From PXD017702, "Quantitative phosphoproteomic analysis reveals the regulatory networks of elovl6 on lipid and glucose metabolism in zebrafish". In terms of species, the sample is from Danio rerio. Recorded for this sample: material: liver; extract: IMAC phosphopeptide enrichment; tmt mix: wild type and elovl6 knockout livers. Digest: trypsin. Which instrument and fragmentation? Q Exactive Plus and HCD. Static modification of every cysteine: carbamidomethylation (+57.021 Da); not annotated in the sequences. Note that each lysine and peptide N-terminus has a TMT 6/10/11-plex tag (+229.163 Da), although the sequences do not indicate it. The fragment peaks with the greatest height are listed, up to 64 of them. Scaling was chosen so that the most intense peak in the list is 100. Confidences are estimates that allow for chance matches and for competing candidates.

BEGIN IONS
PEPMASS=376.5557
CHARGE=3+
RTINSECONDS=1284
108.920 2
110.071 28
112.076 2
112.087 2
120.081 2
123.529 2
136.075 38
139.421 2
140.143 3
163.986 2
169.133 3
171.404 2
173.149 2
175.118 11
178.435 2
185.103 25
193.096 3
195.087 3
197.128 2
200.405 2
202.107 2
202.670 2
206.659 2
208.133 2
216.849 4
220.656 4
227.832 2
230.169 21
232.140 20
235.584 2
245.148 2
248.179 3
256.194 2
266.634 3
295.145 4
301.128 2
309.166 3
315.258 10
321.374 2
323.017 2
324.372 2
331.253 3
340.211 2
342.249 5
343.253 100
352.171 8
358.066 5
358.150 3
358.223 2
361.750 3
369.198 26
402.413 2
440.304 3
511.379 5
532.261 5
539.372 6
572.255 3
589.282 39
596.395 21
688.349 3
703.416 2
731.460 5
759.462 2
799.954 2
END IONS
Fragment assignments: y1 +R (175.118); y2 +G (232.140); y3 +H (369.198); y3^2 (185.103); y4 +Y (532.261); y4^2 (266.634); y5 +G (589.282); y5^2 (295.145); y6 +V (688.349); b1 +L (343.253); b2 +P (440.304); b3 +V (539.372); b4 +G (596.395); b5 +Y (759.462); y3-17 (352.171); y5-17 (572.255); a1 (315.258); a3 (511.379); a5 (731.460); internal PV-28 (169.133); internal HG (195.087); internal PV (197.128); internal YH (301.128); internal GYH (358.150); immonium H (110.071); immonium R-17 (112.087); immonium Y (136.075); whole tag (230.169)
Sequence: LPVGYHGR, probability 0.99
PTMs: only the fixed ones; Formula: C49[13C]4H83N14[15N]O12; Precursor mass error: +0.2 ppm; Explained intensity: 82%; Backbone bonds with an ion: 7 of 7; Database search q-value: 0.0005; Protein match: Fumarylacetoacetase isoform X1 (fah, A0AC58FY41); Position in protein: 156-163; Order not fixed by the main ion series: none